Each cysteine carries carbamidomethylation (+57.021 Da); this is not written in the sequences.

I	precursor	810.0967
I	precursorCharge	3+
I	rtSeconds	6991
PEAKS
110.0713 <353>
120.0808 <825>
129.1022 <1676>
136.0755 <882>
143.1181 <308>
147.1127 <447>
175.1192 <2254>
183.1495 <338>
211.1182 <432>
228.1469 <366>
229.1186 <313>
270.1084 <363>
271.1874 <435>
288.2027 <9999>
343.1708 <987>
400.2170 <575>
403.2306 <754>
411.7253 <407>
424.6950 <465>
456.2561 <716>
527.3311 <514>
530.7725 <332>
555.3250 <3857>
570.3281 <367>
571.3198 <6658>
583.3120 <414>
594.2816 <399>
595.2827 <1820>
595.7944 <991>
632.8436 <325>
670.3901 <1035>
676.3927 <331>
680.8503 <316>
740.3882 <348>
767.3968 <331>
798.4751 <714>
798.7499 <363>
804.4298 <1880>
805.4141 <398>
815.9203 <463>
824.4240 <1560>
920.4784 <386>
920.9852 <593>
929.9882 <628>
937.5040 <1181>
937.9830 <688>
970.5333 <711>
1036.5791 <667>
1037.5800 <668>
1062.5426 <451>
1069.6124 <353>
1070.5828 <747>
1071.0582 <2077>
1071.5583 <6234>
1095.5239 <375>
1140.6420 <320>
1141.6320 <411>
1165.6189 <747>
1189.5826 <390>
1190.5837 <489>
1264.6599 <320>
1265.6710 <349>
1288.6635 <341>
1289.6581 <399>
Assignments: none
Putative peptide: unidentified
Measured neutral mass: 2427.268 Da

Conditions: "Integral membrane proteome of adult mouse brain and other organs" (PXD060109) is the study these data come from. Sample source (organism): Mus musculus. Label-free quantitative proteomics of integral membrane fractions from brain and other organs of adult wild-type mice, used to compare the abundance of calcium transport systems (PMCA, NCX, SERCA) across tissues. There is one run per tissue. Sample conditions: genotype: wild type; material: skeletal muscle; extract: integral membrane fraction (carbonate-extracted); time: adult. Protease: trypsin.